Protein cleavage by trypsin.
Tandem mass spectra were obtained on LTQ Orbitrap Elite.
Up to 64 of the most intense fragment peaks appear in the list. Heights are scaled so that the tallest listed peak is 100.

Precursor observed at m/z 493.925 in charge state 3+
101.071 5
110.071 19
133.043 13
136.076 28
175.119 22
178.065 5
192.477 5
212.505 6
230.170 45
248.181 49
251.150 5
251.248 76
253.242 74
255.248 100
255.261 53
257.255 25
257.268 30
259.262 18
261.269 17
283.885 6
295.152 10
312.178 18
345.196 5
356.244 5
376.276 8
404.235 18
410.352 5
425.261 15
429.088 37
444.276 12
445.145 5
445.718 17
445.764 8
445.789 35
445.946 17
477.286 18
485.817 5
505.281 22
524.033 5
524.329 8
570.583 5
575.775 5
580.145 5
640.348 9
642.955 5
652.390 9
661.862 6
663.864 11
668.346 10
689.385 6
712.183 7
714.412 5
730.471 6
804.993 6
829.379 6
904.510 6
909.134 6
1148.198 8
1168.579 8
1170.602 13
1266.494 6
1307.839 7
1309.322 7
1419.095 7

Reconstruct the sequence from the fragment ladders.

Given a precursor m/z of 493.925 and a charge of 3+, the neutral mass equals 1478.753 Da.

y series (read from the C-terminus; start 19.018, water plus a proton):
y1 175.119: +156.101 = R
y2 312.178: +137.059 = H
y3 425.261: +113.083 = L/I
y4 524.329: +99.068 = V
y5 652.390: +128.061 = Q
Last y ion to MH+: 827.37 = a stretch that the mass alone does not identify

Stepping through the b ions from the N-terminus, beginning from a proton (1.007):
b2 404.235: +403.228 = maybe S + S, after taking off the terminal +229.16
b3 505.281: +101.046 = T
b4 668.346: +163.065 = Y
b 1168.579: +500.233 = a stretch that the mass alone does not identify
Subtracting water and the last b ion from MH+: 293.17 = maybe H + R; order not shown

Across the two ladders, b 668.346 to the complement of y 652.390: 160.03 = C(+57.02)

These singly charged ions give only part of the sequence: [403.228]TYC[Carbamidomethyl]QVLHR. Read L as L or I.

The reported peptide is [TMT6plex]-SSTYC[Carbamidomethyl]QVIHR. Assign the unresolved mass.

403.228 = [TMT6plex]-SS (calculated 403.227)
Peptide mass: 1478.750 Da (calculated).

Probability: 0.99
Peak labels: [(175.119, "y1"), (312.178, "y2"), (425.261, "y3"), (524.329, "y4"), (652.390, "y5"), (404.235, "b2"), (505.281, "b3"), (668.346, "b4"), (1168.579, "b8"), (295.152, "y2-NH3"), (477.286, "a3"), (640.348, "a4"), (101.071, "imm. Q"), (110.071, "imm. H"), (133.043, "imm. C(cam)"), (136.076, "imm. Y"), (230.170, "intact tag")]